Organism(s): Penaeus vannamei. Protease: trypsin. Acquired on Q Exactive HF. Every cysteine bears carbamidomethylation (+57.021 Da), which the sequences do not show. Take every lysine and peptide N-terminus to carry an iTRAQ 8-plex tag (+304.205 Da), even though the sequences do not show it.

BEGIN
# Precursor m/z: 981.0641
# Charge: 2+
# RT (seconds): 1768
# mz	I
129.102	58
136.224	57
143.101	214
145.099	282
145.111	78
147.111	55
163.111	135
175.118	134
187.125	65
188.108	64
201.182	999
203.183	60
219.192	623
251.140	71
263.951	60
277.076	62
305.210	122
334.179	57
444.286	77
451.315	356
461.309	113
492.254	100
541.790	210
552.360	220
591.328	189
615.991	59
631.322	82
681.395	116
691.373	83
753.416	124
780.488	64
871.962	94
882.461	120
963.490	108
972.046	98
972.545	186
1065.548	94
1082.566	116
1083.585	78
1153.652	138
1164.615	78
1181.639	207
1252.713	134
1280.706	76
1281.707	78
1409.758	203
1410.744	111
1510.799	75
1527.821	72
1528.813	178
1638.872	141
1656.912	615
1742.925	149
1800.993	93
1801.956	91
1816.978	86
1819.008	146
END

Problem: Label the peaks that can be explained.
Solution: 451.315 = y1 +K, 552.360 = y2 +T, 681.395 = y3 +E, 780.488 = y4 +V, 461.309 = b1 +R, 753.416 = b3 +YE, 882.461 = b4 +E, 492.254 = b5²⁺ +T, 1082.566 = b6 +V, 541.790 = b6²⁺, 1181.639 = b7 +V, 591.328 = b7²⁺, 1280.706 = b8 +V, 1409.758 = b9 +E, 1510.799 = b10 +T, 1065.548 = b6-NH3, 1164.615 = b7-NH3, 1153.652 = a7, 1252.713 = a8, 972.046 = precursor-H2O²⁺, 972.545 = precursor-NH3²⁺, 305.210 = whole tag, 1281.707 = b8 13C

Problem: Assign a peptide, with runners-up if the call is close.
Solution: RYEETVVVETK - almost certain, 99%